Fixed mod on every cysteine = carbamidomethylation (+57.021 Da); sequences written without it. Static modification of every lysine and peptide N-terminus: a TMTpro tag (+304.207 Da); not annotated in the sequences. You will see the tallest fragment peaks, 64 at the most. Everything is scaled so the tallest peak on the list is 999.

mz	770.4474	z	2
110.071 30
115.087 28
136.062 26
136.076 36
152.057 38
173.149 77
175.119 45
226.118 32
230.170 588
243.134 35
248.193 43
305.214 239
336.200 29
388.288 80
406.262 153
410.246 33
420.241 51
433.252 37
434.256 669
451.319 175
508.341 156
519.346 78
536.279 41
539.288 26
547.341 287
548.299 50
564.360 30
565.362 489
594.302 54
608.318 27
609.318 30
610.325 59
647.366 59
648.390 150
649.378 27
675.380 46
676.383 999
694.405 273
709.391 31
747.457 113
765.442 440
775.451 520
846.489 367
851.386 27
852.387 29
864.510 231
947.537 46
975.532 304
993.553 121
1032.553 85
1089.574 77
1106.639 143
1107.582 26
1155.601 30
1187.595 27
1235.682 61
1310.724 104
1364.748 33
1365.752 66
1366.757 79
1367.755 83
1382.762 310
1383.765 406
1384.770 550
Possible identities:
* ELEVAEGGK: 0.99
Modified residues: only the fixed ones
Calculated monoisotopic mass: 1538.8801 Da
Error: +0.1 ppm
Matched intensity: 64%
Cleavages seen: 8 of 8
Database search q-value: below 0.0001
Source protein: Hsp90 co-chaperone Cdc37 (CDC37, Q16543)
Neutral mass: 1538.880 Da
Annotated peaks: 243.13 [LE internal], 305.21 [whole tag], 406.26 [a1], 434.26 [b1], 451.32 [y1], 508.34 [y2], 519.35 [a2], 547.34 [b2], 565.36 [y3], 648.39 [a3], 676.38 [b3], 694.41 [y4], 747.46 [a4], 765.44 [y5], 775.45 [b4], 846.49 [b5], 864.51 [y6], 947.54 [a6], 975.53 [b6], 993.55 [y7], 1032.55 [b7], 1089.57 [b8], 1106.64 [y8]

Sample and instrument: Sampled organism(s): Homo sapiens. The enzyme used for digestion was trypsin. Fragmentation: HCD; instrument: Orbitrap Exploris 480.